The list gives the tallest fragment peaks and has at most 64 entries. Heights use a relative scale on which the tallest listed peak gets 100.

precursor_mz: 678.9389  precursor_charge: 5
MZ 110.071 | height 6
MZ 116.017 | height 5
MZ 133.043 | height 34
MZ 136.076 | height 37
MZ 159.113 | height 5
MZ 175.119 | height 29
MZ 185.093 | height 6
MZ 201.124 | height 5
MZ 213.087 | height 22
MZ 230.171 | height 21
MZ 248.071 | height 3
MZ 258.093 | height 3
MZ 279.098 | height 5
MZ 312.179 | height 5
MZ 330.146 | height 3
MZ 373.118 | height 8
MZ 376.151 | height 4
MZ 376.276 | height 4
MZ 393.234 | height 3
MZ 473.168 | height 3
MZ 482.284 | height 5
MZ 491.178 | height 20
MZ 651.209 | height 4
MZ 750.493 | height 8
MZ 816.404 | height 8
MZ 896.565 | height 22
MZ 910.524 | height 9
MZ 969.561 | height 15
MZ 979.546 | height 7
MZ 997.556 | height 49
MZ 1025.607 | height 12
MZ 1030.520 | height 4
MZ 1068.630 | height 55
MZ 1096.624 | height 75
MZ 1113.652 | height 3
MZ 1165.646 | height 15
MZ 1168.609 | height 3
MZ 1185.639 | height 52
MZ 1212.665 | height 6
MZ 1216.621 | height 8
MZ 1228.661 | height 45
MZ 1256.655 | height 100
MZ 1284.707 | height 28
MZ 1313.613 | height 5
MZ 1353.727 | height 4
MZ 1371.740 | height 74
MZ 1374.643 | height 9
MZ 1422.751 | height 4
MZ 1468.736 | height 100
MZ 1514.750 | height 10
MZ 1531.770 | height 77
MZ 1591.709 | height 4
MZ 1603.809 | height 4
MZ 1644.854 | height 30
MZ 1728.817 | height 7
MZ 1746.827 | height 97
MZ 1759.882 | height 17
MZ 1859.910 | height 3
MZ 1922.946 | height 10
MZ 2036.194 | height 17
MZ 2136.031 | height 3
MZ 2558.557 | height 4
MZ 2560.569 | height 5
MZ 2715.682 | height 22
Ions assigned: 175.119 (y1 +R), 312.179 (y2 +H), 482.284 (y4 +GL), 896.565 (y6 +GK[+229.1629]), 1025.607 (y7 +E), 1185.639 (y8 +C[+57.0215]), 1284.707 (y9 +V), 1371.740 (y10 +S), 1531.770 (y11 +C[+57.0215]), 1644.854 (y12 +L), 1759.882 (y13 +D), 1922.946 (y14 +Y), 393.234 (b1 +[+229.1629]-Y), 750.493 (b2 +K[+229.1629]), 910.524 (b3 +C[+57.0215]), 997.556 (b4 +S), 1096.624 (b5 +V), 1256.655 (b6 +C[+57.0215]), 1468.736 (b8 +PD), 816.404 (b9++ +Y), 1746.827 (b10 +D), 1859.910 (b11 +L), 1168.609 (y8-NH3), 1514.750 (y11-NH3), 979.546 (b4-H2O), 1728.817 (b10-H2O), 969.561 (a4), 1068.630 (a5), 1228.661 (a6), 185.093 (int. PD-CO), 213.087 (int. PD), 248.071 (int. C[+57.0215]S), 258.093 (int. C[+57.0215]P), 279.098 (int. DY), 373.118 (int. C[+57.0215]PD), 376.151 (int. PDY), 491.178 (int. PDYD), 110.071 (immonium H), 133.043 (immonium C(cam)), 136.076 (immonium Y), 230.171 (tag ion)
Possible peptides: {"[+229.1629]-YK[+229.1629]C[+57.0215]SVC[+57.0215]PDYDLC[+57.0215]SVC[+57.0215]EGK[+229.1629]GLHR": "99%"}
Elemental formula: C136[13C]12H235N36[15N]3O43S4 | Calculated mass: 3389.6597 Da | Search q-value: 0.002 | Protein match: Sequestosome-1 (SQSTM1, Q13501) | Position in protein: 140-161 | Precursor neutral mass: 3389.658 Da | Residues the ladder does not order: P7-D8, G17-K18, G19-L20

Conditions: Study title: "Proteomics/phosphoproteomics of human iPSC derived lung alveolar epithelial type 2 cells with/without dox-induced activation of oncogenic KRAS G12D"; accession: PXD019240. The sample derives from Homo sapiens. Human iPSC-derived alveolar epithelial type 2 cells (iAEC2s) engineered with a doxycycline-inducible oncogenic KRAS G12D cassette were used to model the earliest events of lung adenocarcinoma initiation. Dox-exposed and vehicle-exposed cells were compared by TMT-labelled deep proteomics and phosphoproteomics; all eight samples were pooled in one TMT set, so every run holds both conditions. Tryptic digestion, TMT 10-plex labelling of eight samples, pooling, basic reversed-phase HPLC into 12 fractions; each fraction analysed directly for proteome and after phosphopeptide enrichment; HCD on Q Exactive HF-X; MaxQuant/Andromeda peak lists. Recorded for this sample: strain: iPSC line with NKX2-1 GFP and SFTPC tdTomato reporters; material: iPSC-derived alveolar epithelial type 2 cells; genotype: doxycycline-inducible KRAS G12D in AAVS1; extract: whole proteome; tmt mix: doxycycline vs vehicle. Proteins were subjected to digestion with trypsin. Mass spectrometer used: Q Exactive HF-X. The peak lists were processed by MaxQuant, which moves fragments of known charge to their 1+ m/z.